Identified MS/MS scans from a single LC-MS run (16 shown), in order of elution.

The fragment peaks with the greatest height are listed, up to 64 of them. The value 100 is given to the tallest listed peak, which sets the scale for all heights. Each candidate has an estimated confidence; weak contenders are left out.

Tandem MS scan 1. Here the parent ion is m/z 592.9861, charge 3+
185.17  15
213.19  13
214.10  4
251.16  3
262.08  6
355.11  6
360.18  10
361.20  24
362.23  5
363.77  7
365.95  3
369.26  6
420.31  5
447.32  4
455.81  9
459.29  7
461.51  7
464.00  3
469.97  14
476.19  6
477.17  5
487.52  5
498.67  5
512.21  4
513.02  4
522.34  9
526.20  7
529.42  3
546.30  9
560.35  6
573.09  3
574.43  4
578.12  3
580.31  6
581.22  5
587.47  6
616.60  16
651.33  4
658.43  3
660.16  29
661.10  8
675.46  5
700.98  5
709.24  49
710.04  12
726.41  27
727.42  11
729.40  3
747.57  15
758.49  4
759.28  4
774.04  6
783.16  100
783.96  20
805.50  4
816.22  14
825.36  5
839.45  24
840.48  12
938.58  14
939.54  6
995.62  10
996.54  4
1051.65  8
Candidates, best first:
  RKGYNYGVIHLDVDK (confidence 0.99)
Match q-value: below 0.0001
Peak labels:
y2: 262.08
y3: 361.20
y3 13C: 362.23
y6++: 363.77
y4-NH3: 459.29
y8++ or b8++: 469.97
y4: 476.19
b12++: 709.24
y6: 726.41
y6 13C: 727.42
b13++: 758.49
b14++: 816.22
y7 or b7: 839.45
y8 or b8: 938.58
y9: 995.62
y9 13C: 996.54
b9: 1051.65

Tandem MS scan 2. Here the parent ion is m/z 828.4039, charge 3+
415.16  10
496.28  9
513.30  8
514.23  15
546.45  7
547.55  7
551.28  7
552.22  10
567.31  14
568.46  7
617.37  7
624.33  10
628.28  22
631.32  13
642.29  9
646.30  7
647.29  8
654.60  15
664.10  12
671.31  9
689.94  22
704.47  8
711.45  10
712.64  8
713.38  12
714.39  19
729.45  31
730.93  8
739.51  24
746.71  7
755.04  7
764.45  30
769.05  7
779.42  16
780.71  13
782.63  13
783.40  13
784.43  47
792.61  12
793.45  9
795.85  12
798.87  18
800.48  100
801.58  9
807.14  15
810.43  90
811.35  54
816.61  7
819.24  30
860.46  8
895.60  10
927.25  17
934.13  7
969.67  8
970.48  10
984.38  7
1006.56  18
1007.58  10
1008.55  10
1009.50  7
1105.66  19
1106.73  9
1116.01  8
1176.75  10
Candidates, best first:
  TSTGFHPAGGASVHAVELM[Oxidation]AGTVGGR (confidence 0.90)
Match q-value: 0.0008
Peak labels:
y6: 546.45
y7: 617.37
b6: 631.32
b14++: 654.60
b15++: 689.94
y22+++: 713.38
b16++: 739.51
y8: 764.45
b18++ or y9-NH3: 860.46
y20++: 927.25
b19++: 934.13
b20++: 969.67
b11: 984.38
y10: 1006.56
y10 13C: 1007.58
y11: 1105.66
y11 13C: 1106.73
y12: 1176.75

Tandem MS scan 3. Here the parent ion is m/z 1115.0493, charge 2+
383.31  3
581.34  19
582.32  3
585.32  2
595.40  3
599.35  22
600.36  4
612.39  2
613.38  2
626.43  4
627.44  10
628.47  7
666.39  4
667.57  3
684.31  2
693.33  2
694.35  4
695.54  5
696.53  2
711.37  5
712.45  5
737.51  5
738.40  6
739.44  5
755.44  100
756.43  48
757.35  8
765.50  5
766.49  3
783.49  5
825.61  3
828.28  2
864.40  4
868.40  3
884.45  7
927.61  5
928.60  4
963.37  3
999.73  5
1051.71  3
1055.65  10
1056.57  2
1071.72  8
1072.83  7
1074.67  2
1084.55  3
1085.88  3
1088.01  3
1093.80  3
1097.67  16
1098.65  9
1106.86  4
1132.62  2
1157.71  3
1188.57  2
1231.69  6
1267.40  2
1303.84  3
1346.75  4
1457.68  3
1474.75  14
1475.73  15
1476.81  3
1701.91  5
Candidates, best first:
  LVVEAVTASGEMDGDPRPTER (confidence 0.90)
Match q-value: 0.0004
Peak labels:
b7: 712.45
y6-H2O: 737.51
y6-NH3: 738.40
y6: 755.44
y6 13C: 756.43
b8-H2O: 765.50
b8: 783.49
b11: 1056.57
b15: 1474.75
b15 13C: 1475.73

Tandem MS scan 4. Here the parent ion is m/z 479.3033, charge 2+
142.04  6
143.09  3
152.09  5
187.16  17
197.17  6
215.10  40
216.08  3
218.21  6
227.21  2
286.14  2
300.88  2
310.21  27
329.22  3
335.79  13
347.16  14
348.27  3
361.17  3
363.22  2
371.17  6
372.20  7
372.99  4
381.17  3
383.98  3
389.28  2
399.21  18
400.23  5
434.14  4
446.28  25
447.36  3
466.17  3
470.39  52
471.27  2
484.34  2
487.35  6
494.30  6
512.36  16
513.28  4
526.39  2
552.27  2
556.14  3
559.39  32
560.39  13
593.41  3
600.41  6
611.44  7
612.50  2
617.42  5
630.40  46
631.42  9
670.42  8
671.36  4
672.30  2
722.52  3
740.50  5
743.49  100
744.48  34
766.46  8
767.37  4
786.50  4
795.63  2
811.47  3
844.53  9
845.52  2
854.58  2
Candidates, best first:
  LTLALVEAK (confidence 0.99)
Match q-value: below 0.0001
Peak labels:
a2: 187.16
b2-H2O: 197.17
b2: 215.10
y2: 218.21
b3-H2O: 310.21
y3-H2O: 329.22
y3: 347.16
b4: 399.21
b4 13C: 400.23
y4: 446.28
y4 13C: 447.36
p-H2O++: 470.39
a5: 484.34
b5-H2O: 494.30
b5: 512.36
b5 13C: 513.28
y5: 559.39
y5 13C: 560.39
b6-H2O: 593.41
b6: 611.44
b6 13C: 612.50
y6: 630.40
y6 13C: 631.42
b7-H2O: 722.52
b7: 740.50
y7: 743.49
y7 13C: 744.48
b8: 811.47
y8: 844.53
y8 13C: 845.52

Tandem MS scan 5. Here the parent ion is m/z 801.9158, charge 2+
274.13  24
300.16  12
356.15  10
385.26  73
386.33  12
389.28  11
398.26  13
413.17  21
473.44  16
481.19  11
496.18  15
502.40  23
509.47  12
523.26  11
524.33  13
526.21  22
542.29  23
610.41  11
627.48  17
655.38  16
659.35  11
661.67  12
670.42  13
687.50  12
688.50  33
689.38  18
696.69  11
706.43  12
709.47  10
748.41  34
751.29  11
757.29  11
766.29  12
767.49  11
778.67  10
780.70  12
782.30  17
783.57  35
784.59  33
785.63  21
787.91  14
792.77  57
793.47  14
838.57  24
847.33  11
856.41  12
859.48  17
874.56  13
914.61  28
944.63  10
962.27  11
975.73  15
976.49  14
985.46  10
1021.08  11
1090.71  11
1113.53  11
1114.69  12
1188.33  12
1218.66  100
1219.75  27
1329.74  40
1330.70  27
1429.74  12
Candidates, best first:
  RIDWLTEAGASEVR (confidence 0.90)
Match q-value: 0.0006
Peak labels:
y2: 274.13
b3: 385.26
b3 13C: 386.33
p-H2O++: 792.77
b7: 914.61
b8: 985.46
b10: 1113.53
y11: 1218.66
y11 13C: 1219.75
b12: 1329.74
b12 13C: 1330.70
y13-NH3: 1429.74

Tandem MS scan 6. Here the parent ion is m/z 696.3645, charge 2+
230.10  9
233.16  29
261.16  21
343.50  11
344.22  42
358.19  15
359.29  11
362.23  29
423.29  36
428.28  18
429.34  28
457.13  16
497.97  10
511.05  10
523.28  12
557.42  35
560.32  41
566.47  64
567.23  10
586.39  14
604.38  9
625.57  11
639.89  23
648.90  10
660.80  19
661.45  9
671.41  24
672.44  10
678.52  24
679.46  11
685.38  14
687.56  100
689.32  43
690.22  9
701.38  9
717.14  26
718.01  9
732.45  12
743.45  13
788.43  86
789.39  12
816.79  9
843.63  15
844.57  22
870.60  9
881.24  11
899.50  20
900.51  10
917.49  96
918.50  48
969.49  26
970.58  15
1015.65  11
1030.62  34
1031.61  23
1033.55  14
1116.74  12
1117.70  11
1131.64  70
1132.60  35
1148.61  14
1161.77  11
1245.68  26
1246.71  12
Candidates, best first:
  LFTIEVEHFEK (confidence 0.99)
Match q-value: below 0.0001
Peak labels:
a2: 233.16
b2: 261.16
b3-H2O: 344.22
b3: 362.23
y3: 423.29
y9-H2O++: 557.42
y4: 560.32
y9++: 566.47
b5-H2O: 586.39
b5: 604.38
y10++: 639.89
b6-H2O: 685.38
p-H2O++: 687.56
y5: 689.32
y5 13C: 690.22
y6: 788.43
y6 13C: 789.39
y7-H2O: 899.50
y7-H2O 13C: 900.51
y7: 917.49
y7 13C: 918.50
b8: 969.49
b8 13C: 970.58
y8: 1030.62
y8 13C: 1031.61
b9: 1116.74
b9 13C: 1117.70
y9: 1131.64
y9 13C: 1132.60
b10: 1245.68
b10 13C: 1246.71

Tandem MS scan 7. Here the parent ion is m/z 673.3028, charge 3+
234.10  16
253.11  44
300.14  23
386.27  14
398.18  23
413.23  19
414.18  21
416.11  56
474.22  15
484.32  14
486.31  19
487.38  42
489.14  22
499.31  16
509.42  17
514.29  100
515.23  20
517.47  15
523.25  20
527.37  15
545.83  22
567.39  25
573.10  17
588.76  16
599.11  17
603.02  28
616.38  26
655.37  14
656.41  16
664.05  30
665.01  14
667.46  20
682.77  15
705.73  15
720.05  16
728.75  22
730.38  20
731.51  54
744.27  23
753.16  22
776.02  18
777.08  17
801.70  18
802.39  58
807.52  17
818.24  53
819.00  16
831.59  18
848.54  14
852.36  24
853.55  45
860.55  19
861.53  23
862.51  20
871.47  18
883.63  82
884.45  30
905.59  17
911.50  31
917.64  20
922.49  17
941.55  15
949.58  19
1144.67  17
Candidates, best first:
  DHYFC[Carbamidomethyl]ELMDHGVPIER (confidence 0.99)
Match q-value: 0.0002
Peak labels:
b2: 253.11
b3-H2O: 398.18
b3: 416.11
y4: 514.29
y4 13C: 515.23
y9++: 527.37
p-H2O+++: 667.46
y12++: 728.75
b12++: 753.16
b13++ or y13++: 801.70
y7: 807.52
b6: 852.36
y14++: 883.63
y8 or b15++: 922.49

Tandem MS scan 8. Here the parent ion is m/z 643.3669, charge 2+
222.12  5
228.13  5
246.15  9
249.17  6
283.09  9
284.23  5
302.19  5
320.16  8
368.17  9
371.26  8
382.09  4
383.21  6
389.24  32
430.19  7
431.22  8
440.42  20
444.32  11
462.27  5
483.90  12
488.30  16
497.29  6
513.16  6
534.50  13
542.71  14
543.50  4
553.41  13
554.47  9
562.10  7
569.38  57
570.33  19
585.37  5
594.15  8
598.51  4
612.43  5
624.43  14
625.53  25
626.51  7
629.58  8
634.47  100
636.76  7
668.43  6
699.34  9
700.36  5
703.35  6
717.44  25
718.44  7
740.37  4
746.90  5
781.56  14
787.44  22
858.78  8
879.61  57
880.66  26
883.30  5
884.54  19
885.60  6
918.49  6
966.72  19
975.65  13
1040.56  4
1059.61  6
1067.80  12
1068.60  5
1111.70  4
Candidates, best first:
  AFTSPNVPLLAR (confidence 0.99)
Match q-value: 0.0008
Peak labels:
y2-H2O: 228.13
y2: 246.15
b3-H2O: 302.19
b3: 320.16
b4-H2O: 389.24
y8++: 440.42
y9++: 483.90
y10++: 534.50
y5: 569.38
y5 13C: 570.33
p-H2O++: 634.47
y6: 668.43
b7-H2O: 699.34
b7: 717.44
b7 13C: 718.44
y8: 879.61
y8 13C: 880.66
y9: 966.72
b10: 1040.56
y10: 1067.80
y10 13C: 1068.60
b11: 1111.70

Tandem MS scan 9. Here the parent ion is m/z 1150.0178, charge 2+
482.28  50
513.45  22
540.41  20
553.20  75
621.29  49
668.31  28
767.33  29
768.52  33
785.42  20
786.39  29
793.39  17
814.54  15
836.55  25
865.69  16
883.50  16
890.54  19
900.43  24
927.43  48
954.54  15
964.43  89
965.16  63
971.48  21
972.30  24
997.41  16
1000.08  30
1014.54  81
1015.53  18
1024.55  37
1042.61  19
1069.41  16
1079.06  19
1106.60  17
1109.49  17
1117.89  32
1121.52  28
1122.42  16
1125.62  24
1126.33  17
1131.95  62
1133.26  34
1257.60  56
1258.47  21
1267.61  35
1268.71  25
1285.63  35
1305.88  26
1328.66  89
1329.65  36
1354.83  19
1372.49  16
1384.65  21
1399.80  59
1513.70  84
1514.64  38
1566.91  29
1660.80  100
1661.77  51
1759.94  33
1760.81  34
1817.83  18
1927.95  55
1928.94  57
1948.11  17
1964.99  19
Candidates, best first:
  AAGTAPAVFNAANESC[Carbamidomethyl]VDAFC[Carbamidomethyl]R (confidence 0.99)
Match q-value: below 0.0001
Peak labels:
y3: 482.28
b7: 540.41
y4: 553.20
y5: 668.31
y6: 767.33
b9-H2O: 768.52
b9: 786.39
b10-NH3: 883.50
b10: 900.43
y7: 927.43
b11-NH3: 954.54
y17++: 964.43
b11: 971.48
y8-NH3: 997.41
y18++: 1000.08
y8: 1014.54
y8 13C: 1015.53
b12: 1042.61
y20++: 1079.06
y9-H2O: 1125.62
y10: 1257.60
y10 13C: 1258.47
b14: 1285.63
y11: 1328.66
y11 13C: 1329.65
b15-H2O: 1354.83
y12: 1399.80
y13: 1513.70
y13 13C: 1514.64
y14: 1660.80
y14 13C: 1661.77
y15: 1759.94
y15 13C: 1760.81
b19: 1817.83
y17: 1927.95
y17 13C: 1928.94
b20: 1964.99

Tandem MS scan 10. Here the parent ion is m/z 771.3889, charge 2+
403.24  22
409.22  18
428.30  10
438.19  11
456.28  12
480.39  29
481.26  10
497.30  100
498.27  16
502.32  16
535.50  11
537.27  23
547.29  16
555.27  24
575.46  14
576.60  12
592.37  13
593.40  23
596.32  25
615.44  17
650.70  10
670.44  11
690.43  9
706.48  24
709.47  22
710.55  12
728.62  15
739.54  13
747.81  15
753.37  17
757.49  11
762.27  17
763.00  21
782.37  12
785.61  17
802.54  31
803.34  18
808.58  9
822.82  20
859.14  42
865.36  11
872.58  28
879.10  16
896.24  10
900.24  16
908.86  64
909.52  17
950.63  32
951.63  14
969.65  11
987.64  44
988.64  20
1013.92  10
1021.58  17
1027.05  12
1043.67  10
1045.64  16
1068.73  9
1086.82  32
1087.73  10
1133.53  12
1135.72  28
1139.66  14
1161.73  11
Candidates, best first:
  MFQNADELLAYVK (confidence 0.99)
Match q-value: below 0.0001
Peak labels:
y3: 409.22
y4: 480.39
y4 13C: 481.26
y5-H2O or b5-NH3: 575.46
b5: 592.37
y5: 593.40
y6: 706.48
y8: 950.63
y8 13C: 951.63
y9: 1021.58
b10: 1133.53
y10: 1135.72

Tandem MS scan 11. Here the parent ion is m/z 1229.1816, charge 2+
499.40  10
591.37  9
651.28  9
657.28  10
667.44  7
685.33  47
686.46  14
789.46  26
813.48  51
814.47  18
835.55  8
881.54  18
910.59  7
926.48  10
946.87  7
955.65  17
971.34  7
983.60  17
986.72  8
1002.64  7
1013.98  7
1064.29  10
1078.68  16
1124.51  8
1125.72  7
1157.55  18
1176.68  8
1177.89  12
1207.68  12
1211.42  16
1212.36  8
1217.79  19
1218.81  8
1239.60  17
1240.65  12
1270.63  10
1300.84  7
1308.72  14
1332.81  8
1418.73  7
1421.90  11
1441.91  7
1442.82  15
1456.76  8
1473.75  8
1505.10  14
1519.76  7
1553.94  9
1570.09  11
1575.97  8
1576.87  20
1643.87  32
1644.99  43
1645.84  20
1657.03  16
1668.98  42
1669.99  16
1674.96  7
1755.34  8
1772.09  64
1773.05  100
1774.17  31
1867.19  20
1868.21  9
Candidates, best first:
  VSYLQPAELRPSLVDVMLTTPK (confidence 0.90)
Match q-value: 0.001
Peak labels:
b5: 591.37
y12++: 651.28
y7: 789.46
b9-H2O: 983.60
y9-NH3: 986.72
b10: 1157.55
y12: 1300.84
y13: 1456.76
b14: 1553.94
y14: 1570.09
b15: 1668.98
b15 13C: 1669.99
y17: 1867.19
y17 13C: 1868.21

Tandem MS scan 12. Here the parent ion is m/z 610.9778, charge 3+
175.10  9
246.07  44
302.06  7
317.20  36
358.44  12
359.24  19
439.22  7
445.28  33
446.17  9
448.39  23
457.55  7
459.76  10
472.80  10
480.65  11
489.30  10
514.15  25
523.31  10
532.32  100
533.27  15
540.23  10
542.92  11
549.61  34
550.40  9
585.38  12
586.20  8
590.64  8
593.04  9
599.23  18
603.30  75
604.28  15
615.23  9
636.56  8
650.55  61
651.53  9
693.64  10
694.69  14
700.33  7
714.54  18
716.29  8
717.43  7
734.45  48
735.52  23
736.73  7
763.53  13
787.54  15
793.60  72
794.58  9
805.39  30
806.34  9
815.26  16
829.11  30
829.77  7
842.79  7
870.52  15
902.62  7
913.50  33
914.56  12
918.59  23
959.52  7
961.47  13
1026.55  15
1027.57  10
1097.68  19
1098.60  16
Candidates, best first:
  WATPEQTVIAMASQAAR (confidence 0.99)
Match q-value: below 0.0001
Peak labels:
y1: 175.10
y2: 246.07
y6++: 302.06
y3: 317.20
b3: 359.24
b4-NH3: 439.22
y4: 445.28
y4 13C: 446.17
b8-H2O++: 448.39
b8++: 457.55
y9++: 459.76
y5: 532.32
y5 13C: 533.27
b10++: 549.61
b5 or y6-H2O: 585.38
y6: 603.30
y6 13C: 604.28
b12++: 650.55
y7: 734.45
y7 13C: 735.52
y15++: 787.54
b15++: 793.60
y8: 805.39
y8 13C: 806.34
b16++: 829.11
b8: 913.50
b8 13C: 914.56
y9: 918.59
b9: 1026.55
b9 13C: 1027.57
b10: 1097.68
b10 13C: 1098.60

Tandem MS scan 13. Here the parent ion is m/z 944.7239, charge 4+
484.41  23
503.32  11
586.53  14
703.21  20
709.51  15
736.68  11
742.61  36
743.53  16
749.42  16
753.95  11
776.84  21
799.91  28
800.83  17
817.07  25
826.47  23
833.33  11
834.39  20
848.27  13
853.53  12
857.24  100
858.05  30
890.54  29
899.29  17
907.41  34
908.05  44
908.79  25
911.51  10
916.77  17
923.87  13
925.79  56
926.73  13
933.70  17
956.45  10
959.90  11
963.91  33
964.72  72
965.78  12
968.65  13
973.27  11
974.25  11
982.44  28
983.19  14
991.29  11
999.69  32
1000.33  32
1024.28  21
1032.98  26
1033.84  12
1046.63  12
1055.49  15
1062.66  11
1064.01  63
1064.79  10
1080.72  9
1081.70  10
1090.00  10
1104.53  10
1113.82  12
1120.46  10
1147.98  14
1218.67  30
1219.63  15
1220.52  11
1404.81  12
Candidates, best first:
  RAFQTDDLDGVWFVQALTNDPQVNATVAAEAEKR (confidence 0.90)
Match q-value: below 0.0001
Peak labels:
y4 or b4: 503.32
y6 or b12++: 703.21
y21+++ or y14++: 742.61
b7: 834.39
y16++: 857.24
y17++: 907.41
b16++: 925.79
y9-H2O: 956.45
y18++: 963.91
y19++: 999.69
b18++: 1032.98
b9: 1062.66
y20++: 1064.01
b19-H2O++: 1080.72
b19++: 1090.00
b11: 1218.67
b11 13C: 1219.63
b12: 1404.81

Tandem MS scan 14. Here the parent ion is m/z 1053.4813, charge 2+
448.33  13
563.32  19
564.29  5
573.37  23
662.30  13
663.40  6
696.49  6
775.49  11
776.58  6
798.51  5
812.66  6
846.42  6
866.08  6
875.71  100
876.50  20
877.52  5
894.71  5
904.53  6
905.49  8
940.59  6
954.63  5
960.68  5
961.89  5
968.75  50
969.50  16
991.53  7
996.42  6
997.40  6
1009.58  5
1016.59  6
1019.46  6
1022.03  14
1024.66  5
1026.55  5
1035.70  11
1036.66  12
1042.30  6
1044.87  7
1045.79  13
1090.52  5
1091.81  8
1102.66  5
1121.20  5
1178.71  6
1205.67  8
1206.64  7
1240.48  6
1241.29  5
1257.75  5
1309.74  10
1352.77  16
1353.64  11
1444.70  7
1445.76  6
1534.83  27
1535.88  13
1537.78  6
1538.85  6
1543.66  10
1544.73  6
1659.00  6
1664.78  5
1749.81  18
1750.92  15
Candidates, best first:
  AVWPDGQFDADELVDWSR (confidence 0.99)
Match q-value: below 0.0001
Peak labels:
y3: 448.33
y4: 563.32
y4 13C: 564.29
y5: 662.30
y5 13C: 663.40
y6: 775.49
y6 13C: 776.58
y15++: 875.71
y7: 904.53
y16++: 968.75
b9: 1016.59
y8: 1019.46
y9: 1090.52
y10: 1205.67
y11: 1352.77
y11 13C: 1353.64
b13: 1444.70
b13 13C: 1445.76
y13: 1537.78
y13 13C: 1538.85
b14: 1543.66
b14 13C: 1544.73
y15: 1749.81
y15 13C: 1750.92

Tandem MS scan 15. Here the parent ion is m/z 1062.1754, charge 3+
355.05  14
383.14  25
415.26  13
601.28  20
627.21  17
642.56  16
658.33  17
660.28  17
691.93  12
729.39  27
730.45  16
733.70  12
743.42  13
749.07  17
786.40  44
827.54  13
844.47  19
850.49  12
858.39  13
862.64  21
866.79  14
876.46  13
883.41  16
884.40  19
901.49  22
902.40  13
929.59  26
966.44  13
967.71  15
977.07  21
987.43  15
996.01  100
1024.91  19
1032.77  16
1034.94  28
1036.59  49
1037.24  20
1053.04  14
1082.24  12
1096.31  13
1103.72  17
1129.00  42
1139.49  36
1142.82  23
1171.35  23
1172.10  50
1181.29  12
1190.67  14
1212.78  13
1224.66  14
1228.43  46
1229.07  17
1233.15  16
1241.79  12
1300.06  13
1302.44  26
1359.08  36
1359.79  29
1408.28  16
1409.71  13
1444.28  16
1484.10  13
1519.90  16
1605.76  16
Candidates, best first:
  LSPAVDFNGPDGPADLVFMIAAAEGAGADHMK (confidence 0.99)
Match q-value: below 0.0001
Peak labels:
y3: 415.26
y5: 601.28
y6: 658.33
y7: 729.39
y8: 786.40
b8: 844.47
y17++: 866.79
b9-H2O: 883.41
b9: 901.49
b9 13C: 902.40
y21++: 1036.59
y23++: 1142.82
y24++: 1171.35
y25++ or b25++: 1228.43
y27++: 1359.08
y29++: 1444.28
b31++: 1519.90

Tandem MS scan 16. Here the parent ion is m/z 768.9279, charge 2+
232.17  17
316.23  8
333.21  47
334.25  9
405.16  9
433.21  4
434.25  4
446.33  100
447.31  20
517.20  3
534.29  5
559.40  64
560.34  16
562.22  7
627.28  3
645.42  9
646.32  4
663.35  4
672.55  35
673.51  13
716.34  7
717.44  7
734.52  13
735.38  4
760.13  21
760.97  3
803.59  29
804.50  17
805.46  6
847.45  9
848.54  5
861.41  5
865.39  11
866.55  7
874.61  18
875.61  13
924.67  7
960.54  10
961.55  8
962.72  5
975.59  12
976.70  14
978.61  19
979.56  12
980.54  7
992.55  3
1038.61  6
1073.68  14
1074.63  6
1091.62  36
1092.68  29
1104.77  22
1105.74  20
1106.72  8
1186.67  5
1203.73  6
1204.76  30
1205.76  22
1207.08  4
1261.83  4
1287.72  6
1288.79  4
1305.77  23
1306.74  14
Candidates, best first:
  VSFVETAMLLITGR (confidence 0.99)
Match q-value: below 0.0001
Peak labels:
y2: 232.17
b3-H2O or y3-NH3: 316.23
y3: 333.21
b3: 334.25
b4: 433.21
y4: 446.33
y4 13C: 447.31
a5: 534.29
y5: 559.40
y5 13C: 560.34
b6-H2O: 645.42
b6-H2O 13C: 646.32
b6: 663.35
y6: 672.55
y6 13C: 673.51
b7-H2O: 716.34
b7: 734.52
b7 13C: 735.38
p-H2O++: 760.13
y7: 803.59
y7 13C: 804.50
b8-H2O: 847.45
b8-H2O 13C: 848.54
b8: 865.39
b8 13C: 866.55
y8: 874.61
y8 13C: 875.61
b9-H2O: 960.54
y9: 975.59
b9: 978.61
b9 13C: 979.56
b10-H2O: 1073.68
b10-H2O 13C: 1074.63
b10: 1091.62
b10 13C: 1092.68
y10: 1104.77
y11: 1203.73
b11: 1204.76
b11 13C: 1205.76
b12-H2O: 1287.72
b12: 1305.77
b12 13C: 1306.74

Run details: The origin of the sample is Cutibacterium granulosum DSM 20700. Digestion: trypsin. The spectra come from Orbitrap Fusion Lumos, and fragmentation was by CID. MS2 resolution: low (0.5 m/z tolerance).